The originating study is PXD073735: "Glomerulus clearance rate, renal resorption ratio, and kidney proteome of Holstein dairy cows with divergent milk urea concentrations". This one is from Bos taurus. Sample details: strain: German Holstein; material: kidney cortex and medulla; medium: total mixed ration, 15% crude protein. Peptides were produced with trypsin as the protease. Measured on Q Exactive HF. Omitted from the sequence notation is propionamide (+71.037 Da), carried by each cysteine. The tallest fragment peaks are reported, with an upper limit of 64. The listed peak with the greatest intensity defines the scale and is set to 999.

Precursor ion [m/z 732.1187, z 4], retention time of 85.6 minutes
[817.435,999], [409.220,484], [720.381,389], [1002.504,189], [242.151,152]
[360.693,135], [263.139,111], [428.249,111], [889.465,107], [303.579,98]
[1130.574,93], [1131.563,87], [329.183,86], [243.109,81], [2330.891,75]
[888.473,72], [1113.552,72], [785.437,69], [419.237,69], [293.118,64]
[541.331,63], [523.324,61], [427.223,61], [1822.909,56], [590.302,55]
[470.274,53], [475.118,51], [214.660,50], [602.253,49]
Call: IQSLVQWGLDSYEYLQNAPPGFFPR
Confidence: good
Mass error: -1.4 ppm
Explained intensity: 76%
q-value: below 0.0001
Source protein: MICOS complex subunit MIC26 (APOO, Q148H0)
Protein's organism: Bos taurus
Measured neutral mass: 2924.446 Da
Assignments:
419.237  y3
720.381  y6
360.693  y6^2
817.435  y7
409.220  y7^2
888.473  y8
1002.504  y9
1130.574  y10
242.151  b2
329.183  b3
541.331  b5
1113.552  y10-NH3
523.324  b5-H2O
243.109  QN internal
428.249  QSLV internal